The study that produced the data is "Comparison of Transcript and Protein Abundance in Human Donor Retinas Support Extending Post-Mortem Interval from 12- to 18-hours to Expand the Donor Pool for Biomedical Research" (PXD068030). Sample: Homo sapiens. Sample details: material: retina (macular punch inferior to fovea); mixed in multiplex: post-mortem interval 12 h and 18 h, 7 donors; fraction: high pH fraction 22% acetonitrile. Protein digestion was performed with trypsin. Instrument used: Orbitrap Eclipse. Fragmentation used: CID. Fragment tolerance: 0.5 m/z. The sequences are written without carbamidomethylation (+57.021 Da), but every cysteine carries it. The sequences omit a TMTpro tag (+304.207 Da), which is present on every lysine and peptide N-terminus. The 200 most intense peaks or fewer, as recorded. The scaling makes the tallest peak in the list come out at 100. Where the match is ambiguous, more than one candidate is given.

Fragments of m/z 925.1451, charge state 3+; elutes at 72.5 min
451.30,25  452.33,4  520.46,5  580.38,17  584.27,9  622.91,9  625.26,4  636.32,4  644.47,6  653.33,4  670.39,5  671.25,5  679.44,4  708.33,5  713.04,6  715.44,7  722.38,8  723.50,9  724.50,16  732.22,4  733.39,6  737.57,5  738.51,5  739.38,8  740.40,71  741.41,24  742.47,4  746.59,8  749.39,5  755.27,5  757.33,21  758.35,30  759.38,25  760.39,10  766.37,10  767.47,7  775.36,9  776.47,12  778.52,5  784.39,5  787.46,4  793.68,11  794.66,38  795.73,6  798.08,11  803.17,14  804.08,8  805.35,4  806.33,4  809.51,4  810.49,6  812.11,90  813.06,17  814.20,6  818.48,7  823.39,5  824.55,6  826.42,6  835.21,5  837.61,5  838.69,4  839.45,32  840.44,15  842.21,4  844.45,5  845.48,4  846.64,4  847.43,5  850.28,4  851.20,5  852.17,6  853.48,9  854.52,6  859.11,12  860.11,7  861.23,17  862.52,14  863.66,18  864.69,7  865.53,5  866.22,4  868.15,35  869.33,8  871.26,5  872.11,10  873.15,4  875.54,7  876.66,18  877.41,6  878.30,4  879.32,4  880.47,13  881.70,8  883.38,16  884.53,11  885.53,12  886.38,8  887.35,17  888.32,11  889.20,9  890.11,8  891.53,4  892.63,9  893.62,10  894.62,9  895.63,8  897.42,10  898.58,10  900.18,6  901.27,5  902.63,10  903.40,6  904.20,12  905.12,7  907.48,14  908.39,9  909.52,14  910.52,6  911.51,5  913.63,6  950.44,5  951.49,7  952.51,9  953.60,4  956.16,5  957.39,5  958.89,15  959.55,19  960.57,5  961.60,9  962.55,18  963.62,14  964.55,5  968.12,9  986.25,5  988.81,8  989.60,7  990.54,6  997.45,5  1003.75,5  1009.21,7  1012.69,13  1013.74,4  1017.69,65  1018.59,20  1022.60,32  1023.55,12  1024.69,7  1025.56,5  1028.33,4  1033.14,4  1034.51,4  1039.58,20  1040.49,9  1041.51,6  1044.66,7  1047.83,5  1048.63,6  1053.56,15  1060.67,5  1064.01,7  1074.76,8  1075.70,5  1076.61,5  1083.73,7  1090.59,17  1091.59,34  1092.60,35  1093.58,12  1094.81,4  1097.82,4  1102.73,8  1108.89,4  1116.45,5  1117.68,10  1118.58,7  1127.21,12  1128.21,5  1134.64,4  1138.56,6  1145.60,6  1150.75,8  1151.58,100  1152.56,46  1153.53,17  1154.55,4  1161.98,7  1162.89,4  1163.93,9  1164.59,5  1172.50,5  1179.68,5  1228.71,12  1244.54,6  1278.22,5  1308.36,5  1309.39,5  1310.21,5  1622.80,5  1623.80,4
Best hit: MTAN(+0.98)SVLEPGNSEVSLVCEK, 0.85
Calculated monoisotopic mass: 2772.4171 Da; Cleavages seen: 11 of 19; Source protein: RNA-binding protein RO60 (RO60, P10155); Organism: Homo sapiens; Neutral mass: 2772.413 Da
Explained peaks: y(1) 451.30 | y(1) 13C 452.33 | y(2) 580.38 | y(3) 740.40 | y(3) 13C 741.41 | b(5) 810.49 | y(12)++ 812.11 | y(4) 839.45 | y(4) 13C 840.44 | b(14)-H2O++ 859.11 | b(14)++ 868.15 | y(13)++ 876.66 | b(15)-H2O++ 902.63 | b(6) 909.52 | b(6) 13C 910.52 | y(5) 952.51 | y(5) 13C 953.60 | b(16)++ 968.12 | b(17)++ 1017.69 | b(7) 1022.60 | b(7) 13C 1023.55 | y(6) 1039.58 | y(6) 13C 1040.49 | y(7) 1138.56 | b(8) 1151.58 | b(8) 13C 1152.56 | y(12) 1622.80 | y(12) 13C 1623.80